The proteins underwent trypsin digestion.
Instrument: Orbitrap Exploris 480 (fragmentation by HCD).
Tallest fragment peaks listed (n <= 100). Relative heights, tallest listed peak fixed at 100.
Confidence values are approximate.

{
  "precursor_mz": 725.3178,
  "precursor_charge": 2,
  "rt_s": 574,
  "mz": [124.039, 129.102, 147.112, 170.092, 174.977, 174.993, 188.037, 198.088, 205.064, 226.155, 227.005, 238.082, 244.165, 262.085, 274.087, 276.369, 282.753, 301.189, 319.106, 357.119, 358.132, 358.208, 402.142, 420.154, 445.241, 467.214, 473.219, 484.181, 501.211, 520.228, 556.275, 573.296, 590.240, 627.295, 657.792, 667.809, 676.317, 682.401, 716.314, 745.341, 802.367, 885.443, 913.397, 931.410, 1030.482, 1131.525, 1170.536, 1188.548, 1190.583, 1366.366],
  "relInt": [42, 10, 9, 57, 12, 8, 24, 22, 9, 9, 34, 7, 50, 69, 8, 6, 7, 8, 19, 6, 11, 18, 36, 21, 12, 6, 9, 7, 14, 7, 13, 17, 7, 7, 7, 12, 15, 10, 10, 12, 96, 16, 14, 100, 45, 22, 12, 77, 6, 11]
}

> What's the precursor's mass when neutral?
The neutral mass is 1448.621 Da, from (m/z − 1.00728) × 2.

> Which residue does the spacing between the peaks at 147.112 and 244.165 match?
Difference 97.053, in line with proline (P) (residue mass 97.053).

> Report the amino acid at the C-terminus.
Lysine (K).

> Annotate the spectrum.
y(1) = 147.112, y(2) = 244.165, y(3) = 358.208, y(4) = 445.241, y(5) = 573.296, y(7) = 745.341, y(8) = 802.367, y(9) = 931.410, y(10) = 1030.482, y(11) = 1131.525, y(12) = 1188.548, b(2) = 262.085, b(3) = 319.106, b(4) = 420.154, y(1)-18 = 129.102, y(2)-18 = 226.155, y(5)-17 = 556.275, y(9)-18 = 913.397, y(12)-18 = 1170.536, b(2)-64 = 198.088, b(4)-18 = 402.142, b(5)-18 = 501.211, precursor-18^2 = 716.314, internal M(ox)G = 205.064, internal GGDQ = 358.132

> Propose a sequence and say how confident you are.
(cam)-GM(ox)GTVEGGDQSNPK (0.90)

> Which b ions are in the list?
b2, b3 and b4.

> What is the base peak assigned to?
m/z 931.410, ion y(9), the last 9 residues (EGGDQSNPK), charge 1+.

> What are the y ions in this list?
y1, y2, y3, y4, y5, y7, y8, y9, y10, y11 and y12.